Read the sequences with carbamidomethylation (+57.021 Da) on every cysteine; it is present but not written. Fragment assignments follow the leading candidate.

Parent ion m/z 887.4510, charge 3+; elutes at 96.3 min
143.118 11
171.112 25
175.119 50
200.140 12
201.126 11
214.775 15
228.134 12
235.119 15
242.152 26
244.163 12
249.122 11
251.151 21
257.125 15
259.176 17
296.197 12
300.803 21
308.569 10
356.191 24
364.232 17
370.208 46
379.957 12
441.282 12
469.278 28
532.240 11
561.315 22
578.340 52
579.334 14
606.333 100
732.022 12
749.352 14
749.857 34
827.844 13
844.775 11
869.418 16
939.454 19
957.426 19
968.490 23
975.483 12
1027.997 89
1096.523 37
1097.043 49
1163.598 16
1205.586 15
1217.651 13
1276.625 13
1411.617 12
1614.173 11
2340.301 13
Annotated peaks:
a2	143.118
b2	171.112
y1	175.119
internal QV-CO	200.140
internal QV	228.134
internal HP	235.119
b3	242.152
internal GAQ	257.125
internal GAQV	356.191
b4	370.208
a5	441.282
b5	469.278
a6	578.340
b6	606.333
y12^2	749.352
y17^2	1027.997
y18^2	1096.523
b11	1163.598
Putative peptide: LGAQVHPFVVDCSQREEIYSAVR
Probability: 0.90
Molecular formula: C116H182N34O36S
Calculated monoisotopic mass: 2659.3177 Da
Precursor error: +5.1 ppm
Intensity explained: 54%
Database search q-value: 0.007
Order taken from the database: L1-G2, P7-D11, C12-V22

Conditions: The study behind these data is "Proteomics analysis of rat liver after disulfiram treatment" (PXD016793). Taxon: Rattus norvegicus. Sample conditions: strain: Sprague-Dawley; material: liver; treatment: disulfiram; dose: 100 mg/kg body weight; medium: standard diet; time: 12 weeks. Protein cleavage by trypsin. These are HCD spectra acquired on Q Exactive.